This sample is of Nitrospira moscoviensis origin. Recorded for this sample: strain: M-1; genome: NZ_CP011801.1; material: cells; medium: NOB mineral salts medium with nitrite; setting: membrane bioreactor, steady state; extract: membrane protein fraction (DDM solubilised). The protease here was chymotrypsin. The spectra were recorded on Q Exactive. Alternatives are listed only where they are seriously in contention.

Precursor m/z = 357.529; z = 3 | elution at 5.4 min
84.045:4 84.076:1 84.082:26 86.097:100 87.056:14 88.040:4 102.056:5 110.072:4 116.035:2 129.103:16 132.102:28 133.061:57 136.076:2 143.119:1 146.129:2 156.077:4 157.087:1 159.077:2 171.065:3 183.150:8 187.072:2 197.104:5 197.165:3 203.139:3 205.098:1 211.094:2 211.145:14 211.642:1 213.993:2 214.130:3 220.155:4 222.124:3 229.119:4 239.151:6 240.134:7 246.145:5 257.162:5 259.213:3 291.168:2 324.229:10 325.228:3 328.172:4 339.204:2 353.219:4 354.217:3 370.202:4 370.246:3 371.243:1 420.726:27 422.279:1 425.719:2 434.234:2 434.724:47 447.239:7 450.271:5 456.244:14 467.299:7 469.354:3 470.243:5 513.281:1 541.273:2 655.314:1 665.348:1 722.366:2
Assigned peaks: 132.102 (y1 +L) | 203.139 (y2 +A) | 214.130 (b2 +GR) | 328.172 (b3 +N) | 291.168 (b5^2+ +PR) | 370.202 (b7^2+ +TG) | 434.724 (b8^2+ +E) | 470.243 (b9^2+ +A) | 197.104 (b2-NH3) | 156.077 (b3-NH3^2+) | 665.348 (b6-NH3) | 722.366 (b7-NH3) | 425.719 (b8-H2O^2+) | 159.077 (int(TG)) | 187.072 (int(GE)) | 541.273 (int(PRTGE)) | 84.045 (imm(E-H2O)) | 86.097 (imm(L/I)) | 87.056 (imm(N)) | 102.056 (imm(E))
Proposed sequence: GRNPRTGEAL
Conf.: 99%
Modifications: none | Chemical formula: C43H75N17O15 | Share of listed intensity explained: 46% | Backbone bonds with an ion: 6 of 9 | Termini: one end was not made by the enzyme